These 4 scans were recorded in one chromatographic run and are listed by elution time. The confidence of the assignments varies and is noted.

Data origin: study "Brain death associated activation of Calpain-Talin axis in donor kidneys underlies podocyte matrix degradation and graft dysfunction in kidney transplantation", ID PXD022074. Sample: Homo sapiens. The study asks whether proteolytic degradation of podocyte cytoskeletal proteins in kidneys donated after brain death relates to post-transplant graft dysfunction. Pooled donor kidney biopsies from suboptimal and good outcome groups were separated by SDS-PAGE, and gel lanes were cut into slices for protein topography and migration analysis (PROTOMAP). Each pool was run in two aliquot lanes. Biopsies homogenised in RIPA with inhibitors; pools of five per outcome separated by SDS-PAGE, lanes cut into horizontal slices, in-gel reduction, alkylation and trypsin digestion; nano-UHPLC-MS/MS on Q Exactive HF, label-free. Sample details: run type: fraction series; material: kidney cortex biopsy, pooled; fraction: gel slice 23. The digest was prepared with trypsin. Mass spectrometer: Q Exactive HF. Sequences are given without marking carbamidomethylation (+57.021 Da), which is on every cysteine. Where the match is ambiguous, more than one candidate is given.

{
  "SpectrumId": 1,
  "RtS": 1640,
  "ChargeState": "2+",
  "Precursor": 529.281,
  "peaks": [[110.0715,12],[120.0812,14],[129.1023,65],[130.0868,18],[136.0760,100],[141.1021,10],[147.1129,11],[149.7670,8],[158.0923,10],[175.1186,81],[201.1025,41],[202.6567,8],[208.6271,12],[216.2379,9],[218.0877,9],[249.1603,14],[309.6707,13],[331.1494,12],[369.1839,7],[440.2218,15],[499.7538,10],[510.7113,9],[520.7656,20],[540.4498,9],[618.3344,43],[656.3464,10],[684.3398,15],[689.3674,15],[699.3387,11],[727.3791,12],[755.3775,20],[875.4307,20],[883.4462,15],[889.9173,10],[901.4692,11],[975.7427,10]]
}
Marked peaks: y1 +R at 175.12, y5 at 618.33, y5(2+) at 309.67, y6 +A at 689.37, y8 +GE at 875.43, b3 +(+26)-RGE at 369.18, b4 +A at 440.22, b6 +PF at 684.34, b7 +A at 755.38, b8 +Q at 883.45, y1-NH3 at 158.09, a6 at 656.35, a7 at 727.38, prec-NH3(2+) at 520.77, imm. F at 120.08
Likeliest peptide: (+26)-RGEAPFAQR (likely, 80%)

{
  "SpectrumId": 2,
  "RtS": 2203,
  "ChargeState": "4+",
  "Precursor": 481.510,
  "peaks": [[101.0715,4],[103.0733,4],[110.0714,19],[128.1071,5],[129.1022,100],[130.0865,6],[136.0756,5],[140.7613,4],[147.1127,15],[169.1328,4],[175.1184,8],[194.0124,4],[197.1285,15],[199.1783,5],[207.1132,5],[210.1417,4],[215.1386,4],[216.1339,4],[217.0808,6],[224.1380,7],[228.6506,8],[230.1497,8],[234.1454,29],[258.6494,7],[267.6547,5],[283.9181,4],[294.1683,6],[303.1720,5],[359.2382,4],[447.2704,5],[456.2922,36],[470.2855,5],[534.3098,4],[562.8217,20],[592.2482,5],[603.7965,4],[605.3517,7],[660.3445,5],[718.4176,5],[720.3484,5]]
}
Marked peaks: y1 +K at 147.11, y2 +S at 234.15, y5 +DQD at 592.25, y6 +K at 720.35, b2 +(+26)-LG at 197.13, b4 +IH at 447.27, b4(2+) at 224.14, b5 +S at 534.31, b5(2+) at 267.65, b6 +A at 605.35, b6(2+) at 303.17, b7 +L at 718.42, y1-H2O at 129.10, y1-NH3 at 130.09, y2-H2O at 216.13, b5-H2O(2+) at 258.65, b6-H2O(2+) at 294.17, a2 at 169.13, imm. Q at 101.07, imm. H at 110.07
Likeliest peptide: (+26)-LGIHSALLDEKKDQDSK (very likely, 90%)

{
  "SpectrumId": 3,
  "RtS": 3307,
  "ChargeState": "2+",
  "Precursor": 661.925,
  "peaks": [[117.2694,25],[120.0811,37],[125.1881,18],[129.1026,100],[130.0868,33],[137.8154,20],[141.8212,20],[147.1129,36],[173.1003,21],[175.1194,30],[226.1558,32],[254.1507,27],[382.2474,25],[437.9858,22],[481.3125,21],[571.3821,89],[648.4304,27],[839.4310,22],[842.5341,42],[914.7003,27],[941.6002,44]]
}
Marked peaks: y1 +K at 147.11, y5 at 571.38, y8 +TAV at 842.53, y9 +V at 941.60, b2 +(+26)-NL at 254.15, b3 +K at 382.25, b4 +V at 481.31, y1-H2O at 129.10, y1-NH3 at 130.09, a2 at 226.16
Likeliest peptide: (+26)-NLKVTAVPTLLK (toss-up, 40%)

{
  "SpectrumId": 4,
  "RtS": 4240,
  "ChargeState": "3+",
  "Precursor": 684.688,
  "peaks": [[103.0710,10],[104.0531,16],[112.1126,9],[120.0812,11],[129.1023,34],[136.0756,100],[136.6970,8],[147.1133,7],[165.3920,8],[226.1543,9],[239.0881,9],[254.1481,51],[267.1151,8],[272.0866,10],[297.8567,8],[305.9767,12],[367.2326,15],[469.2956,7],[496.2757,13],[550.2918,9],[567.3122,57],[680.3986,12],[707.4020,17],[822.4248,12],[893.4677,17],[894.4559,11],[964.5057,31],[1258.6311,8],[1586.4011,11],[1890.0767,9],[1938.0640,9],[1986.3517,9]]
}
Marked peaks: y1 +K at 147.11, y6 at 707.40, y7 +D at 822.42, y8 +A at 893.47, y9 +A at 964.51, y11 +YM at 1258.63, b2 +(+26)-LN at 254.15, b3 +L at 367.23, b4 +E at 496.28, b5 +A at 567.31, b6 +I at 680.40, y1-H2O at 129.10, b5-NH3 at 550.29, a1 at 112.11, a2 at 226.15, imm. M at 104.05, imm. F at 120.08, imm. Y at 136.08
Likeliest peptide: (+26)-LNLEAINYMAADGDFKIK (very likely, 90%)